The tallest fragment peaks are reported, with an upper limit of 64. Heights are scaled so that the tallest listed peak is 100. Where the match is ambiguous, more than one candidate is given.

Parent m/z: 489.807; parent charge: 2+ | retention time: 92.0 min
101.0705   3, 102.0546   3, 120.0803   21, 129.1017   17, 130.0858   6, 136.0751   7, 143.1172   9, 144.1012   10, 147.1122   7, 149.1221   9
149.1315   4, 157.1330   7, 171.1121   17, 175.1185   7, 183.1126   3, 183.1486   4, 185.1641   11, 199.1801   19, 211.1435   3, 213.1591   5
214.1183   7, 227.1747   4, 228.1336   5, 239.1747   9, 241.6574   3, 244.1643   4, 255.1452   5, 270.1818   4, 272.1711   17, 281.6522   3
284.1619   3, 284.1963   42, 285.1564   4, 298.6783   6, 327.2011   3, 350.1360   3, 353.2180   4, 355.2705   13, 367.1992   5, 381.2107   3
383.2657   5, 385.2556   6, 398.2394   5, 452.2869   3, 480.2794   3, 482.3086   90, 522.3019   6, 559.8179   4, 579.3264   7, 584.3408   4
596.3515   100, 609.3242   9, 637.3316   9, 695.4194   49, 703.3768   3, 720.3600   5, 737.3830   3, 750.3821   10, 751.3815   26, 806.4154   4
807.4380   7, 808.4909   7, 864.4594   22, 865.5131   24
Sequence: LGIVNPLPR (prob. 70%) / LGLVNPLPR (prob. 30%)
Identified fragments (best match): y1 = 175.1185, y2 = 272.1711, y3 = 385.2556, y4 = 482.3086, y4^2 = 241.6574, y5 = 596.3515, y5^2 = 298.6783, y6 = 695.4194, b2 = 171.1121, b3 = 284.1963, b4 = 383.2657, y2-17 = 255.1452, y5-17 = 579.3264, b5-17 = 480.2794, a2 = 143.1172, a4 = 355.2705, PL-28 internal = 183.1486, IV-28 internal = 185.1641, PL internal = 211.1435, IV internal = 213.1591, VN internal = 214.1183, GIV internal = 270.1818, IVN internal = 327.2011

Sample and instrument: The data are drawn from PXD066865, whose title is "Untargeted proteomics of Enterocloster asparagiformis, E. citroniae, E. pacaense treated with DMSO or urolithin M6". Recorded for this sample: material: cell lysate; treatment: vehicle (DMSO); time: 4 h. Digestion: trypsin. MS/MS acquired on Orbitrap Fusion.